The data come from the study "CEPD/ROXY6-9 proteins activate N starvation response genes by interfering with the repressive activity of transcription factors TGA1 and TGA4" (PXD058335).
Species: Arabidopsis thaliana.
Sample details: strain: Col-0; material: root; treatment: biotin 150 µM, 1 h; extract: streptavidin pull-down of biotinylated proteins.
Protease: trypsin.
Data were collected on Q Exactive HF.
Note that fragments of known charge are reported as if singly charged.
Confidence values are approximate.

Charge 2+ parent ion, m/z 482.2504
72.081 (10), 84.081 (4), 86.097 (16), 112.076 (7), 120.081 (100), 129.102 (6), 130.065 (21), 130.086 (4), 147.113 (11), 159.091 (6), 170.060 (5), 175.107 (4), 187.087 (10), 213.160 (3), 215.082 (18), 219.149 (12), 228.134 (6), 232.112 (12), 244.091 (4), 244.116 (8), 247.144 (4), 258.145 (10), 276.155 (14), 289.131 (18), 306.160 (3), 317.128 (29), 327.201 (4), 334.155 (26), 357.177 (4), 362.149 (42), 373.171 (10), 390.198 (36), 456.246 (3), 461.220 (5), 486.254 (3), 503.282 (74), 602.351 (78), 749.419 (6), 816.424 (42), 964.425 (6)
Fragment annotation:
* 72.081 = imm(V)
* 84.081 = imm(K-NH3)
* 86.097 = imm(L/I)
* 120.081 = imm(F)
* 129.102 = y1-H2O+
* 130.086 = y1-NH3+
* 147.113 = y1+
* 159.091 = imm(W)
* 187.087 = a1+
* 213.160 = int. VL
* 215.082 = b1+
* 219.149 = int. FV-CO
* 228.134 = int. LN
* 244.091 = int. NE
* 247.144 = int. FV
* 258.145 = y2-H2O+
* 276.155 = y2+
* 327.201 = int. VLN
* 334.155 = a2+
* 357.177 = int. LNE
* 362.149 = b2+
* 373.171 = y3-NH3+
* 390.198 = y3+
* 456.246 = int. VLNE
* 461.220 = b3+
* 486.254 = y4-NH3+
* 503.282 = y4+
* 602.351 = y5+
* 749.419 = y6+
Sequences that fit:
1) [Formyl]-WFVLNEK: 90%
Modified residues: formylation on the N-terminus; Monoisotopic mass: 962.4862 Da; Precursor mass error: +0.1 ppm; Observed mass: 962.486 Da; Order not fixed by the main ion series: none